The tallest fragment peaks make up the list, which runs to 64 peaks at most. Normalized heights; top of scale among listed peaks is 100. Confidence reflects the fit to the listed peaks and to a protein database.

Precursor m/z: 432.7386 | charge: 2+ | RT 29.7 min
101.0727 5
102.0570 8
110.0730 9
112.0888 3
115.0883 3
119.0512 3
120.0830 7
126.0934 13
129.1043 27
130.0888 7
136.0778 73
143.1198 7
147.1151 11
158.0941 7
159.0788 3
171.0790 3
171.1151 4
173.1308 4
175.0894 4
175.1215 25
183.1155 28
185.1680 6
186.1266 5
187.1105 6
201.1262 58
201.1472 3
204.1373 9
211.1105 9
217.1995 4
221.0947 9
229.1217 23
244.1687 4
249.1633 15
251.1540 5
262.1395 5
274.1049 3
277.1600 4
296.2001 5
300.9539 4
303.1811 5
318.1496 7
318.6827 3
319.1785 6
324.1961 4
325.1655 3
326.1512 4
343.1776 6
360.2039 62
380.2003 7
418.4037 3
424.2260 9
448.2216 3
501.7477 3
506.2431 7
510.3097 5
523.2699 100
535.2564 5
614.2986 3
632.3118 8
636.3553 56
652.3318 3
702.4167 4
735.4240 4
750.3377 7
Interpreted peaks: 101.0727 [imm. Q]; 102.0570 [a1]; 112.0888 [imm. R-17]; 136.0778 [imm. Y]; 158.0941 [y1-17]; 175.1215 [y1]; 201.1262 [a2]; 211.1105 [b2-18]; 221.0947 [internal YG]; 229.1217 [b2]; 249.1633 [internal IY-28]; 262.1395 [y4^2+]; 277.1600 [internal IY]; 303.1811 [y2]; 318.6827 [y5^2+]; 324.1961 [b3-18]; 343.1776 [y3-17]; 360.2039 [y3]; 424.2260 [precursor-17^2+]; 506.2431 [y4-17]; 523.2699 [y4]; 636.3553 [y5]; 735.4240 [y6]
Possible identities:
#1 EVIYGQR (prob. 99%)
Elemental formula: C38H61N11O12
Calculated mass: 863.4501 Da
Cleavages seen: 6 of 6
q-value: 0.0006
Measured neutral mass: 863.463 Da
Order not fixed by the main ion series: none

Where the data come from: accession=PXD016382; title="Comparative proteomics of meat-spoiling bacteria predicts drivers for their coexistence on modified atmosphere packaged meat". Sample details: material: bacterial cells; medium: meat simulation medium; time: exponential growth phase. Protein cleavage by trypsin. Mass spectrometer Q Exactive HF-X, fragmentation HCD.